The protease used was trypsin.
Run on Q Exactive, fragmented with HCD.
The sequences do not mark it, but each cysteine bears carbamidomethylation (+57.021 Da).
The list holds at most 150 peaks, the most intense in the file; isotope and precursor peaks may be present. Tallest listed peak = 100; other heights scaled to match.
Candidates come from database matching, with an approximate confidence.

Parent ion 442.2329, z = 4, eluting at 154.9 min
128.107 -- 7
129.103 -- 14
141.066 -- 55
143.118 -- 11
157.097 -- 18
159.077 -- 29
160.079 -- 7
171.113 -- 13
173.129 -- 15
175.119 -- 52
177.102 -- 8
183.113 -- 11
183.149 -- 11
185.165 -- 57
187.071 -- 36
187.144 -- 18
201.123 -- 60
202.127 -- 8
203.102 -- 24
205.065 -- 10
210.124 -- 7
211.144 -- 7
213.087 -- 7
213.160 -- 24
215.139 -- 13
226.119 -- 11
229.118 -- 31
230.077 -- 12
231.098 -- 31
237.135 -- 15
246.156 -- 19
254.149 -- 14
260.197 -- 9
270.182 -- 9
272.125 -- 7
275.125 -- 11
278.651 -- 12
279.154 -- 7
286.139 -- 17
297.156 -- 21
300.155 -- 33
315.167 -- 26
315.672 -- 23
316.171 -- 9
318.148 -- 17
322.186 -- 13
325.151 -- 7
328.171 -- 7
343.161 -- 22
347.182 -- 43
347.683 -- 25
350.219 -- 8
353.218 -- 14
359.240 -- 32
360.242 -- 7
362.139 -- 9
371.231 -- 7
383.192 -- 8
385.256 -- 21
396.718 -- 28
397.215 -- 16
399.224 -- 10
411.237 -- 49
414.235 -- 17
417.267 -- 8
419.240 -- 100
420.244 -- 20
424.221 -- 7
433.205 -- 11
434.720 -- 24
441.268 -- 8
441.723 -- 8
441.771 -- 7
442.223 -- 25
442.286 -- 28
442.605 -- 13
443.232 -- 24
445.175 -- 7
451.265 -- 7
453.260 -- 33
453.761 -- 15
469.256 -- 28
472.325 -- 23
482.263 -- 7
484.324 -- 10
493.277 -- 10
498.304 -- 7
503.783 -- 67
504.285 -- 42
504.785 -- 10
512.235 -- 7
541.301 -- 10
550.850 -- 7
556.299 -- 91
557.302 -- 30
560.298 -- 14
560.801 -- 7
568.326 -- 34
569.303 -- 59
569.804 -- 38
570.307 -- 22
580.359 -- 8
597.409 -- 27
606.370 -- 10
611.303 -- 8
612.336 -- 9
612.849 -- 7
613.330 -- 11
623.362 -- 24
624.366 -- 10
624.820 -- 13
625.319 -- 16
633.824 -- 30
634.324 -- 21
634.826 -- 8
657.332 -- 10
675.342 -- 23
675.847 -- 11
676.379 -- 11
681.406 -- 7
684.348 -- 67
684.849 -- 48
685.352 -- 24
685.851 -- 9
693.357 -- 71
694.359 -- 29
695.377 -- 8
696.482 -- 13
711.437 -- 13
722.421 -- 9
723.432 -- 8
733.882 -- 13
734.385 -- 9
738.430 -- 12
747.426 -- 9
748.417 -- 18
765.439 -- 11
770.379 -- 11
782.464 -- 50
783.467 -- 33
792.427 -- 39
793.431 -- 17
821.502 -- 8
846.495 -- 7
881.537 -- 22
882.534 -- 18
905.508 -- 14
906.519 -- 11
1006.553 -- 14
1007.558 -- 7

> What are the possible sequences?
ADLVTEMTLVHHPFR [very high]

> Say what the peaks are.
159.077  a2
160.079  a2 M+1
173.129  int. VT-CO
175.119  y1
183.113  int. VT-H2O
185.165  int. LV-CO
187.071  b2
187.144  int. TL-CO
201.123  int. VT
202.127  int. VT M+1
203.102  int. TE-CO
210.124  y3^2
213.087  int. TE-H2O
213.160  int. LV
215.139  int. TL
229.118  int. DL
231.098  int. TE
237.135  int. VH
275.125  int. HH
278.651  y4^2
279.154  y4^2 M+1
300.155  b3
322.186  y2
347.182  y5^2
347.683  y5^2 M+1
350.219  int. LVH
362.139  int. TEM
371.231  a4
396.718  y6^2
399.224  b4
419.240  y3
420.244  y3 M+1
451.265  int. TLVH
453.260  y7^2
453.761  y7^2 M+1
482.263  b5-H2O
503.783  y8^2
504.285  y8^2 M+1
504.785  y8^2 M+2
556.299  y4
557.302  y4 M+1
560.298  y9-H2O^2
560.801  y9-H2O^2 M+1
569.303  y9^2
569.804  y9^2 M+1
570.307  y9^2 M+2
611.303  b6-H2O
624.820  y10-H2O^2
625.319  y10-H2O^2 M+1
633.824  y10^2
634.324  y10^2 M+1
634.826  y10^2 M+2
675.342  y11-H2O^2
675.847  y11-H2O^2 M+1
684.348  y11^2
684.849  y11^2 M+1
685.352  y11^2 M+2
685.851  y11^2 M+3
693.357  y5
694.359  y5 M+1
733.882  y12^2
734.385  y12^2 M+1
792.427  y6
793.431  y6 M+1
905.508  y7
906.519  y7 M+1
1006.553  y8
1007.558  y8 M+1

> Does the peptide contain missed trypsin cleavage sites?
None present.

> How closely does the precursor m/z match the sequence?
Calculation gives m/z 442.2318, hence an error of +2.5 ppm.

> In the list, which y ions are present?
y1, y2, y3, y4, y5, y6, y7, y8, y9, y10, y11 and y12.

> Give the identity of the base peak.
The identity of the m/z 419.240 peak is y3: the last 3 residues (PFR), charge 1+.